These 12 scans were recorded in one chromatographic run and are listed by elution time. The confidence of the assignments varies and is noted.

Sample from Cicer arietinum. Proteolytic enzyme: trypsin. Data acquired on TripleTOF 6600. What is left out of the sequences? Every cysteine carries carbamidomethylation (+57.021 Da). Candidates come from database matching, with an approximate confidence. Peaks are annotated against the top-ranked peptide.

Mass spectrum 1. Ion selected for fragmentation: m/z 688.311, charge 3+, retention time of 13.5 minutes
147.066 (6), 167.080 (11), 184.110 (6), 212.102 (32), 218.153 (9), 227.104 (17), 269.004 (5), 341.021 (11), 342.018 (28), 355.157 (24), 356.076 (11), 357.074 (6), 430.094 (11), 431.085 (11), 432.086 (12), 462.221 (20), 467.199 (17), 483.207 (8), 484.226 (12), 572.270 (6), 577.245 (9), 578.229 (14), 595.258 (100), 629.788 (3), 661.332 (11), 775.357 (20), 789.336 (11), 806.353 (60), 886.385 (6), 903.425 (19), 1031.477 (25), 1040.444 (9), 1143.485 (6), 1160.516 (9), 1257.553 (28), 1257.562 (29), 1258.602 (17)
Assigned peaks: 218.153 y2, 462.221 y4, 775.357 y7, 903.425 y8, 1031.477 y9, 1257.562 y11, 467.199 b5, 595.258 b6, 806.353 b8, 1160.516 b11, 572.270 y5-H2O, 577.245 b6-H2O, 578.229 b6-NH3, 789.336 b8-NH3, 886.385 b9-NH3, 1143.485 b11-NH3, 184.110 int PN-CO, 212.102 int PN, 227.104 int PE
Rank 1: HGTGNQPNPEQQNAQEDAK
Match confidence: probable, 90%

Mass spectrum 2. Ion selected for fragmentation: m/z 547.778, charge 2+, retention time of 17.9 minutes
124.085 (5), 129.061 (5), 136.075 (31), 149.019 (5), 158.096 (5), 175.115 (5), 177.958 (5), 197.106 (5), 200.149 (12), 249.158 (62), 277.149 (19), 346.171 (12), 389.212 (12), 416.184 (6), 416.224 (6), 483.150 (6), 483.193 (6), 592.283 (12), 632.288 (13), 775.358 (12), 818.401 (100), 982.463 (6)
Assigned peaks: 389.212 y4, 632.288 y6, 818.401 y8, 277.149 b2, 346.171 b3-H2O, 249.158 a2, 136.075 imm(Y)
Rank 1: IYSVNEGNAK
Match confidence: probable, 85%
Other contenders: other, outside chance, 15%

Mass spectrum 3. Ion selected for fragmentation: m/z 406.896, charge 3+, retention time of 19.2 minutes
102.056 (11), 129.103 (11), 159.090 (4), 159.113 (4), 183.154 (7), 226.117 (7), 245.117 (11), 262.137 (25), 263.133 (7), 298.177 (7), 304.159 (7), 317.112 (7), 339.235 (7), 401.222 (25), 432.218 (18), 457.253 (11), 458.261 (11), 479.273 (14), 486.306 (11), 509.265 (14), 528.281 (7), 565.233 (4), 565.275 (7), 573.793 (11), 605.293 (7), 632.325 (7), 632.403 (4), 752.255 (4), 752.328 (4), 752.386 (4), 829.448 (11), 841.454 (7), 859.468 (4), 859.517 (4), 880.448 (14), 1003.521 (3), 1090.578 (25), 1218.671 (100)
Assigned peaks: 262.137 y2, 880.448 y7, 1090.578 y9, 339.235 b3, 479.273 b8++, 129.103 y1-H2O, 245.117 y2-NH3, 432.218 y7-NH3++, 528.281 b9-NH3++, 401.222 precursor-NH3+++, 1218.671 precursor, 486.306 int PIKF, 102.056 imm(E)
Rank 1: KPIKFEVDDK
Match confidence: favoured, 75%
Other contenders: other, outside chance, 25%

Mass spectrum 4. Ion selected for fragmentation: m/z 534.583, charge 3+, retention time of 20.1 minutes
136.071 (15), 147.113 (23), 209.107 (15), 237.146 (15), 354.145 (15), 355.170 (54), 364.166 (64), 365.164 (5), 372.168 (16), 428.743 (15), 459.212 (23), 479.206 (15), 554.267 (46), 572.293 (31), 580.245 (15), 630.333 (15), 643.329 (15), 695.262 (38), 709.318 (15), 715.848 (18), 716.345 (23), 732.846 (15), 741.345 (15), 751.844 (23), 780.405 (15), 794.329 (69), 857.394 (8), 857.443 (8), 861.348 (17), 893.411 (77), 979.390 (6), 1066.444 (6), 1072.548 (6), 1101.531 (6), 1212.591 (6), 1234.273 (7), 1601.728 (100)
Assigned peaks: 147.113 y1, 364.166 y3, 580.245 y5, 695.262 y6, 794.329 y7, 893.411 y8, 732.846 y13++, 209.107 b2, 372.168 b3, 572.293 b5, 355.170 b6++, 1212.591 y11-H2O, 554.267 b5-H2O
Rank 1: HAYSLHVVDTDGCK
Match confidence: secure, 99%

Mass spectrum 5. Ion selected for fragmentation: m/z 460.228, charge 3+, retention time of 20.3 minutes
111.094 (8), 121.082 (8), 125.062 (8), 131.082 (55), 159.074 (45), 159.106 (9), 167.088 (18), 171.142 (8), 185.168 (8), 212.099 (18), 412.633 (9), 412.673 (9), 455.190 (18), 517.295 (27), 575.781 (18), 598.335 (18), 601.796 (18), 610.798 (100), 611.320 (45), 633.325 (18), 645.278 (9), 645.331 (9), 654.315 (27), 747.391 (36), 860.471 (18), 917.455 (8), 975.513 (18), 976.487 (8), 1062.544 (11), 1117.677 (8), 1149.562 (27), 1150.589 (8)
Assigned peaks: 747.391 y6, 860.471 y7, 975.513 y8, 1062.544 y9, 1149.562 y10, 610.798 y11++, 654.315 y12++, 159.074 b2, 601.796 y11-H2O++, 131.082 a2
Rank 1: ASASSDLDDELKK
Match confidence: secure, 99%

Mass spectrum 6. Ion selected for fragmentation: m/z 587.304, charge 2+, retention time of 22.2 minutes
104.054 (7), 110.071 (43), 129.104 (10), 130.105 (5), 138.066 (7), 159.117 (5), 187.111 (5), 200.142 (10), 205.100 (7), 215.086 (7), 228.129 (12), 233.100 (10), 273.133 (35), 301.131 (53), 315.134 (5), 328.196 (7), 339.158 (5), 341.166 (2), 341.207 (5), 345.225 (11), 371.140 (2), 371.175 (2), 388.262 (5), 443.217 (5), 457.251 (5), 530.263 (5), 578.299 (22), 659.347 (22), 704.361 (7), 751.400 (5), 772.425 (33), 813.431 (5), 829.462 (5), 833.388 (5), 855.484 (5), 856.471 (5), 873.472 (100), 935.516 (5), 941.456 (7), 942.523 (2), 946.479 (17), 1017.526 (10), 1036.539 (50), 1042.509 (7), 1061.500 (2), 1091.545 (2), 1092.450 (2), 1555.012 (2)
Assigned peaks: 345.225 y3, 659.347 y6, 772.425 y7, 873.472 y8, 1036.539 y9, 301.131 b2, 328.196 y3-NH3, 855.484 y8-H2O, 273.133 a2, 578.299 precursor-H2O++, 110.071 imm(H)
Rank 1: HYTLGQELGR
Match confidence: secure, 99%

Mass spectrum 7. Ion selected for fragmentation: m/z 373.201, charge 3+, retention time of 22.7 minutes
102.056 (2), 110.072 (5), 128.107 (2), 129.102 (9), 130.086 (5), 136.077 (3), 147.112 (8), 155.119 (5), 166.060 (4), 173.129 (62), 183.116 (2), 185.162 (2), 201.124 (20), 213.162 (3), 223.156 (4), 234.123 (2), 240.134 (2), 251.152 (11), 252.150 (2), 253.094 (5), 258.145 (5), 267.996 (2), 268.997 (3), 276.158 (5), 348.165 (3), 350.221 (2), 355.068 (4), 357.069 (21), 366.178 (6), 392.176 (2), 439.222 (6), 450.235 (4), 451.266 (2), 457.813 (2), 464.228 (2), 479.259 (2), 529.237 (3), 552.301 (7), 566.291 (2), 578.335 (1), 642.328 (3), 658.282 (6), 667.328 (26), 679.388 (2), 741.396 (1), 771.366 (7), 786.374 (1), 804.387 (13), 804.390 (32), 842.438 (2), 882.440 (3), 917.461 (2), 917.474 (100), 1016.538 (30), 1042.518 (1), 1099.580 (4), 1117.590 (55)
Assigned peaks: 147.112 y1, 276.158 y2, 439.222 y3, 552.301 y4, 667.328 y5, 804.390 y6, 917.474 y7, 1016.538 y8, 201.124 b2, 451.266 b4, 566.291 b5, 842.438 b7, 129.102 y1-H2O, 130.086 y1-NH3, 258.145 y2-H2O, 786.374 y6-H2O, 450.235 y7-H2O++, 183.116 b2-H2O, 173.129 a2, 1117.590 precursor, 223.156 int LH-CO, 251.152 int LH, 253.094 int HD, 350.221 int VLH, 366.178 int LHD, 479.259 int LHDL, 529.237 int HDLY, 102.056 imm(E), 110.072 imm(H), 136.077 imm(Y)
Rank 1: TVLHDLYEK
Match confidence: secure, 99%

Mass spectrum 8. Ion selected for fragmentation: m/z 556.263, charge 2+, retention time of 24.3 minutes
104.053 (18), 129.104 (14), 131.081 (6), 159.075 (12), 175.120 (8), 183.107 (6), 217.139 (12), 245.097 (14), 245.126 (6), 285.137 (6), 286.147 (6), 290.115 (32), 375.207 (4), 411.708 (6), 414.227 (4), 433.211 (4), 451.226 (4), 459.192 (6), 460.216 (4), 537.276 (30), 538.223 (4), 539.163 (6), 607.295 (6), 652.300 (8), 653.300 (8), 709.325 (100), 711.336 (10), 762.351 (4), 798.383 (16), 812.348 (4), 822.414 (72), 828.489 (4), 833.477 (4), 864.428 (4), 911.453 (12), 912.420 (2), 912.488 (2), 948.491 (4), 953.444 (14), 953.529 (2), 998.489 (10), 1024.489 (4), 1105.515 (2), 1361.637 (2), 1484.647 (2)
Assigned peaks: 175.120 y1, 537.276 y4, 652.300 y5, 709.325 y6, 822.414 y7, 411.708 y7++, 953.444 y8, 1024.489 y9, 159.075 b2, 290.115 b3, 460.216 b5, 286.147 y2-NH3, 433.211 y3-NH3, 131.081 a2, 104.053 imm(M)
Rank 1: SAMLGDSFQR
Match confidence: secure, 99%

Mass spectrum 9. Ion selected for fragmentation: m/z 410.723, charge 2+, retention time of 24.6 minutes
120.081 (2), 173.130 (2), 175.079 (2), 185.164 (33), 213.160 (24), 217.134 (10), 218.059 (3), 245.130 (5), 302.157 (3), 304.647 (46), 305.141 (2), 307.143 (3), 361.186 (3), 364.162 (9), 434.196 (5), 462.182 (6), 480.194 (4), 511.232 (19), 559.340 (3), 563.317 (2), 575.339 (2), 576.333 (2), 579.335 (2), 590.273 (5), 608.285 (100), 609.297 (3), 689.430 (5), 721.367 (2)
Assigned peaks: 307.143 y2, 364.162 y3, 511.232 y4, 608.285 y5, 304.647 y5++, 721.367 y6, 361.186 y6++, 213.160 b2, 185.164 a2, 217.134 int PF-CO, 218.059 int GC, 245.130 int PF, 462.182 int PFGC, 120.081 imm(F)
Rank 1: VLPFGCK
Match confidence: secure, 99%

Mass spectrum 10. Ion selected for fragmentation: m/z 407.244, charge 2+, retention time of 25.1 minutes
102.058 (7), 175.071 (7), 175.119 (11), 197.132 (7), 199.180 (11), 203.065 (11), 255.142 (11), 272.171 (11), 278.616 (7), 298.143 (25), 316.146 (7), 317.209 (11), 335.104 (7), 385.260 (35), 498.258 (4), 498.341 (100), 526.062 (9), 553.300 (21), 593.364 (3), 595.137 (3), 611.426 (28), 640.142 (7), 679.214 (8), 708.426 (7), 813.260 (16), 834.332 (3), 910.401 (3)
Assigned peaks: 175.119 y1, 272.171 y2, 385.260 y3, 498.341 y4, 611.426 y5, 203.065 b2, 316.146 b3, 255.142 y2-NH3, 298.143 b3-H2O, 175.071 a2
Rank 1: DSIIIPR
Match confidence: secure, 99%

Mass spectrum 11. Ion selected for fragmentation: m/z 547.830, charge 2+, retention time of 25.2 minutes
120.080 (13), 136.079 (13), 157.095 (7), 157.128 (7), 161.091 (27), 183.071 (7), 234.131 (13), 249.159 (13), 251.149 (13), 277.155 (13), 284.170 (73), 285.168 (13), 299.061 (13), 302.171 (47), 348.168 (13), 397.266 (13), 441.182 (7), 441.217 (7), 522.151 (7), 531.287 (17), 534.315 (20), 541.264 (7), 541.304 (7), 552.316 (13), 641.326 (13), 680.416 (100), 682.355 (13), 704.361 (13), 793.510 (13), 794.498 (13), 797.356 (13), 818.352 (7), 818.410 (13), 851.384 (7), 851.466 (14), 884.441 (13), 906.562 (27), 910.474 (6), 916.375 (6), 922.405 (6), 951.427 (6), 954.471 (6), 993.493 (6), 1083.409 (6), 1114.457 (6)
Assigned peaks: 284.170 y2, 680.416 y6, 906.562 y8, 302.171 b3, 161.091 a2
Rank 1: STILPSVLHK
Match confidence: favoured, 75%
Other contenders: other, outside chance, 25%

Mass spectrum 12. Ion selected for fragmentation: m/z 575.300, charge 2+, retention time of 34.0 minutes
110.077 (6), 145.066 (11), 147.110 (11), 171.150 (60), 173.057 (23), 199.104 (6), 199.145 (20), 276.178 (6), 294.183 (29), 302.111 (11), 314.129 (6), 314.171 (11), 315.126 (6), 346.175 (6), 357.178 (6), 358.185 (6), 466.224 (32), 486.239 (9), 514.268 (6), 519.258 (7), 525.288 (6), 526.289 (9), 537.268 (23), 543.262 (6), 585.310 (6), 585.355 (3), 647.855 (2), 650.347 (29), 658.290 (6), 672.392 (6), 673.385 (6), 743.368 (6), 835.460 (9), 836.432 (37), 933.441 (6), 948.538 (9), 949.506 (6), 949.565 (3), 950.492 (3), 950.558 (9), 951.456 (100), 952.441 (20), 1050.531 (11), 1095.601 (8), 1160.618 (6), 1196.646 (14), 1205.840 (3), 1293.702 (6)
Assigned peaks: 147.110 y1, 294.183 y2, 466.224 y4, 537.268 y5, 650.347 y6, 836.432 y7, 951.456 y8, 1050.531 y9, 199.145 b2, 314.171 b3, 519.258 y5-H2O, 933.441 y8-H2O, 171.150 a2, 173.057 int GD, 357.178 int LAGD, 514.268 int VDWL
Rank 1: VVDWLAGDFK
Match confidence: secure, 99%